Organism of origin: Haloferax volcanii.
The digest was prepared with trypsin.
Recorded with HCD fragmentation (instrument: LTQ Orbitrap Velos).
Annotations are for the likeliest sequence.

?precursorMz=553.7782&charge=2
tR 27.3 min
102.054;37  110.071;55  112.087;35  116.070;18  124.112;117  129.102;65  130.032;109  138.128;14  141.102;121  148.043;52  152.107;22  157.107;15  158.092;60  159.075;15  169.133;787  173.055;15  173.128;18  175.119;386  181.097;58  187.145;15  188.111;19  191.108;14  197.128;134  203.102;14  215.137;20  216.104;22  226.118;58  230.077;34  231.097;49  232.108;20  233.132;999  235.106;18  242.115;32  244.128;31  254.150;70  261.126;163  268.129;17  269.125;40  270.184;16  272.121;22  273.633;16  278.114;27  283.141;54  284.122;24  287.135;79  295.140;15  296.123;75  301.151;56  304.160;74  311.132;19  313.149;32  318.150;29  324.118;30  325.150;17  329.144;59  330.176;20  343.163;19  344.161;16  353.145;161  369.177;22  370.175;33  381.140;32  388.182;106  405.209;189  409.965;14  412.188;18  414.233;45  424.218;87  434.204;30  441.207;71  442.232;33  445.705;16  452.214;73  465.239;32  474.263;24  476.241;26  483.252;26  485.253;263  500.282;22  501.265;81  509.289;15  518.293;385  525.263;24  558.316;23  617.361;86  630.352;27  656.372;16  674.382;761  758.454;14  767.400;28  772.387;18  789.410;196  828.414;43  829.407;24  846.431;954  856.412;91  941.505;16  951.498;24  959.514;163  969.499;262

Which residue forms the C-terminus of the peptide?
R (arginine).

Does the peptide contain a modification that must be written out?
Yes, as follows: oxidation on M1.

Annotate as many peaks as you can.
mz,ion
175.119,y(1) +R
304.160,y(2) +E
405.209,y(3) +T
518.293,y(4) +L
617.361,y(5) +V
674.382,y(6) +G
789.410,y(7) +D
846.431,y(8) +G
959.514,y(9) +L
261.126,b(2) +M(+15.99)L
318.150,b(3) +G
157.107,y(1)-H2O
158.092,y(1)-NH3
287.135,y(2)-NH3
388.182,y(3)-NH3
500.282,y(4)-H2O
501.265,y(4)-NH3
656.372,y(6)-H2O
772.387,y(7)-NH3
828.414,y(8)-H2O
829.407,y(8)-NH3
941.505,y(9)-H2O
197.128,b(2)-CH4SO
254.150,b(3)-CH4SO
369.177,b(4)-CH4SO
525.263,b(6)-CH4SO
233.132,a(2)
173.055,int(GD)
187.145,int(LT-CO)
203.102,int(TE-CO)
215.137,int(LT)
230.077,int(GDG)
231.097,int(TE)
329.144,int(GDGV)
343.163,int(LGDG)
102.054,E immonium
112.087,R-NH3 immonium

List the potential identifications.
M(+15.99)LGDGVLTER (99%)

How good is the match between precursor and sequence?
Calculated m/z: 553.7792; error: -1.7 ppm.

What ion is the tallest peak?
The ion observed at m/z 233.132 is a(2). It represents the first 2 residues (ML), charge 1+, minus CO.